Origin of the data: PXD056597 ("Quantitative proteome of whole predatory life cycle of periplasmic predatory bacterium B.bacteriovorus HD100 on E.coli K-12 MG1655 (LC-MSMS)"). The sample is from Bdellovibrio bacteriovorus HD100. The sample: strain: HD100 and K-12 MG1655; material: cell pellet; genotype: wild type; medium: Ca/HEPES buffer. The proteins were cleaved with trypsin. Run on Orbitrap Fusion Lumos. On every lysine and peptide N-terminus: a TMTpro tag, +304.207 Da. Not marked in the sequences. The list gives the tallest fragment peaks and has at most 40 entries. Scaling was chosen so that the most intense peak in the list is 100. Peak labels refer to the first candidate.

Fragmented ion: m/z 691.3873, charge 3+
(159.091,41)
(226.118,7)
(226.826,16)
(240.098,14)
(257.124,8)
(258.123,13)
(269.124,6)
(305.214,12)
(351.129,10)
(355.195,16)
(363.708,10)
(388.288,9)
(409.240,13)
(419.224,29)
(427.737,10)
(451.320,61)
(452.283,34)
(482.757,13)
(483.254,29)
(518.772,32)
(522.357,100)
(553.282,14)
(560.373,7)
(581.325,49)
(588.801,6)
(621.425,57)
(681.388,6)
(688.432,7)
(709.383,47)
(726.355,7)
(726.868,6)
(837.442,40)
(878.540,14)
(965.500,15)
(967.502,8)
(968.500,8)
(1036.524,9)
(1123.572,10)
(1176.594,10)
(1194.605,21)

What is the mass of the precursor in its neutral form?
The neutral mass is 2071.140 Da, from (m/z − 1.00728) × 3.

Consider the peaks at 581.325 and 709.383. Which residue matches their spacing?
The two peaks differ by 128.058; this matches glutamine (Q), residue mass 128.059.

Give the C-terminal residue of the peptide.
Lysine [K].

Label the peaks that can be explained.
159.091 [Imm-W]; 257.124 [int. QQ]; 258.123 [int. AW]; 305.214 [cleaved tag]; 451.320 [y1]; 452.283 [b1]; 522.357 [y2]; 581.325 [b2]; 621.425 [y3]; 681.388 [a3]; 709.383 [b3]; 837.442 [b4]; 878.540 [y5]; 965.500 [b5]; 1123.572 [b7]; 1176.594 [b8-H2O]; 1194.605 [b8]

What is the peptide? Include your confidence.
#1 FEQQQASAWAVAK, 99%

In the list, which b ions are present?
b1, b2, b3, b4, b5, b7 and b8.

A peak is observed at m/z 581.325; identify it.
The annotation at m/z 581.325 is b2, which stands for the first 2 residues (FE), charge 1+.